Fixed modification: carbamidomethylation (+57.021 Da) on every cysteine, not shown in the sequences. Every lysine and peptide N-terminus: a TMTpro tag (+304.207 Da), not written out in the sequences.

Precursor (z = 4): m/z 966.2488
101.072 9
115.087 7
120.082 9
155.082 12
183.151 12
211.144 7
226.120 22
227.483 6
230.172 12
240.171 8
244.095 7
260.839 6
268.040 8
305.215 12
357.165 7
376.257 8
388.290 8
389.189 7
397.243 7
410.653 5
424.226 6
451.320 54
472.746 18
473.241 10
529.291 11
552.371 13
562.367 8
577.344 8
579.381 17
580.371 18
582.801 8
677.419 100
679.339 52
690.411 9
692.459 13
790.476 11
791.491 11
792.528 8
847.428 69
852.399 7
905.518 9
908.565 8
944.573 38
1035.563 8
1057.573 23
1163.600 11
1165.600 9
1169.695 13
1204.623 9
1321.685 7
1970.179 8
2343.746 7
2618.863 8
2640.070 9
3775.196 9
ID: AMGDPAPIFLSDGTAAAQCPMGASAPQPGLPEK 90%
Modifications: only the fixed ones | Theoretical neutral mass: 3860.9396 Da | Error: +6.8 ppm | Cleavages seen: 10 of 32 | Organism: Mus musculus | Neutral mass: 3860.966 Da
Annotation: [(101.072, "imm Q"), (120.082, "imm F"), (155.082, "PG internal"), (183.151, "PI-28 internal"), (211.144, "PI internal"), (226.120, "PQ internal"), (305.215, "cleaved tag"), (376.257, "b1"), (451.320, "y1"), (580.371, "y2"), (677.419, "y3"), (679.339, "b4"), (847.428, "b6"), (944.573, "y6"), (1057.573, "b8"), (1163.600, "y21-17^2"), (1169.695, "y8"), (1204.623, "b9")]

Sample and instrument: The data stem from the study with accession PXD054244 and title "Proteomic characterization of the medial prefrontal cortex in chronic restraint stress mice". This sample is of Mus musculus origin. Sample conditions: material: medial prefrontal cortex. The proteins underwent trypsin digestion. Mass spectrometer used: Orbitrap Fusion Lumos.